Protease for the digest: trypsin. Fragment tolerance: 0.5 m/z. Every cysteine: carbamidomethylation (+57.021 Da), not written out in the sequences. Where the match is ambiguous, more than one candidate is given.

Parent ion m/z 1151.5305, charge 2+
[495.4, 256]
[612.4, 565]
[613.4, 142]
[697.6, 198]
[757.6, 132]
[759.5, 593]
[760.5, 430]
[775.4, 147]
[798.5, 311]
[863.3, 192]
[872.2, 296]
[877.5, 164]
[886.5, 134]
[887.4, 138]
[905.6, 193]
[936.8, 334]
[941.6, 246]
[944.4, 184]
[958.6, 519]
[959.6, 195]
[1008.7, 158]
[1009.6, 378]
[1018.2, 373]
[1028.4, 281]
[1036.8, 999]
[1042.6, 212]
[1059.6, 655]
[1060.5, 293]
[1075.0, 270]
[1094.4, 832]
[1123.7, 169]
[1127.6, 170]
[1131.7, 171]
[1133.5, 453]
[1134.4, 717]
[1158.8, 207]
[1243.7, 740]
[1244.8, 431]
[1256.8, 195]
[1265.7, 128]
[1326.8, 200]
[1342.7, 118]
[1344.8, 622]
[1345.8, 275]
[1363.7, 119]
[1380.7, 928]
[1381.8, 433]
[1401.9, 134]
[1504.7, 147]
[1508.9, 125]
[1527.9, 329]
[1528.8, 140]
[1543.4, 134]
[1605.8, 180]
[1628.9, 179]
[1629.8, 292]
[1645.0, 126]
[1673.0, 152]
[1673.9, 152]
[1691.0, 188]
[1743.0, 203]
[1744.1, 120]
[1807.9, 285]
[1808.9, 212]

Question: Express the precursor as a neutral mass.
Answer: Multiplying (m/z − 1.00728) by 2 gives a neutral mass of 2301.046 Da.

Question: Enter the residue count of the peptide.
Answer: A total of 19 residues.

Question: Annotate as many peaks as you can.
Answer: 495.4 [y4], 697.6 [y6], 798.5 [y7], 958.6 [y8], 1243.7 [y10], 1380.7 [y11], 1527.9 [y12], 1628.9 [y13], 1743.0 [y14], 872.2 [y14++], 936.8 [y15++], 1036.8 [y17++], 1094.4 [y18++], 775.4 [b7], 1059.6 [b9], 1158.8 [b10], 1344.8 [b11], 1504.7 [b12], 1605.8 [b13], 1807.9 [b15], 1018.2 [b17++], 941.6 [y8-NH3], 1127.6 [y9-NH3], 1363.7 [y11-NH3], 757.6 [b7-H2O], 905.6 [b8-NH3], 1042.6 [b9-NH3], 1326.8 [b11-H2O], 959.6 [y8 iso1], 1060.5 [b9 iso1], 1244.8 [y10 iso1], 1345.8 [b11 iso1], 1381.8 [y11 iso1], 1528.8 [y12 iso1], 1744.1 [y14 iso1], 1808.9 [b15 iso1]

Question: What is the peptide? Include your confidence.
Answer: DDSLENTFHVWCTSDNLLK[+8.0142] - 99%